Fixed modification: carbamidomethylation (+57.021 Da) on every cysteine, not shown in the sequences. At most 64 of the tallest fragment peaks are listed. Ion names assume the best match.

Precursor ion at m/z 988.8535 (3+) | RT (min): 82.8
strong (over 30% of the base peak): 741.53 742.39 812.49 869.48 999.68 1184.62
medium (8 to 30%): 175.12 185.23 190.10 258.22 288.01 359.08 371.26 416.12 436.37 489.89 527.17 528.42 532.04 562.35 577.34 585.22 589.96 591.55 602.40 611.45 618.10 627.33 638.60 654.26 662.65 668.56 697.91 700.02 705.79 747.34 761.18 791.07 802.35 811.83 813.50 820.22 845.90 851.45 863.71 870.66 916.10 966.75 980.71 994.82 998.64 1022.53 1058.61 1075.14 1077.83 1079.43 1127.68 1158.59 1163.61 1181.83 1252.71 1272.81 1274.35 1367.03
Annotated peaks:
175.12	y1
185.23	a2
288.01	y2
359.08	y3
371.26	y7++
591.55	b11++
741.53	y7
742.39	y7 13C
811.83	b16++
812.49	y8
813.50	y8 13C
851.45	y9-H2O
869.48	y9
870.66	y9 13C
998.64	y10
1127.68	y11
1163.61	b11-H2O
1184.62	y12
1252.71	b12
Proposed peptide: LVQAHLGVFSEAIAADASGEEGAPTALAIR
Match confidence: probable
Mods: none
Calculated monoisotopic mass: 2963.5352 Da
Intensity explained: 41%
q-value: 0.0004
Stretches of unproven order: L1-E11, I13-D16, A17-S18, P24-L27

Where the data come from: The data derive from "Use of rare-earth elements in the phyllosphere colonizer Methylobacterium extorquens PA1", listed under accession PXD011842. The sample was obtained from Methylorubrum extorquens PA1. Sample details: strain: PA1; material: bacterial cells. The protease here was trypsin. Spectra from Orbitrap Fusion, fragmentation method HCD. Low-resolution MS/MS; allow 0.5 m/z on fragment masses.